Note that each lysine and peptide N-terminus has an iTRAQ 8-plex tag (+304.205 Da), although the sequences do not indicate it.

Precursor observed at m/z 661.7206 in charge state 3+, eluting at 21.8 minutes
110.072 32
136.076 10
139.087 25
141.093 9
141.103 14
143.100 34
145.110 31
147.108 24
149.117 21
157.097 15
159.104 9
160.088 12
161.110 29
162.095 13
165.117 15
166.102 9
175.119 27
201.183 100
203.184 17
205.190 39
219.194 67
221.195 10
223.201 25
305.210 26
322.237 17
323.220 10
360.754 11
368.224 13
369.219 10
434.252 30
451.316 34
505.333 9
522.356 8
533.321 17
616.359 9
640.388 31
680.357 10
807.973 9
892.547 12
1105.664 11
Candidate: EVM[+15.9949]VVNVGDKLR
Assignment confidence: 90%
Modifications: oxidation on M3 | Chemical formula: C72[13C]14H151N23[15N]2O25S | Explained intensity: 23% | Bonds covered: 7 of 11 | Measured neutral mass: 1982.140 Da
Peak assignments:
  175.119 y1
  305.210 intact tag
  360.754 y3^2+
  434.252 b1
  505.333 a2
  533.321 b2
  616.359 b3-64
  640.388 precursor-64^3+
  680.357 b3
  892.547 y5
  1105.664 y7

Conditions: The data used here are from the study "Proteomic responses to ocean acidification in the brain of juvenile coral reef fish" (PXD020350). The material is from Acanthochromis polyacanthus. Protein digestion was performed with trypsin. Instrument = Q Exactive HF.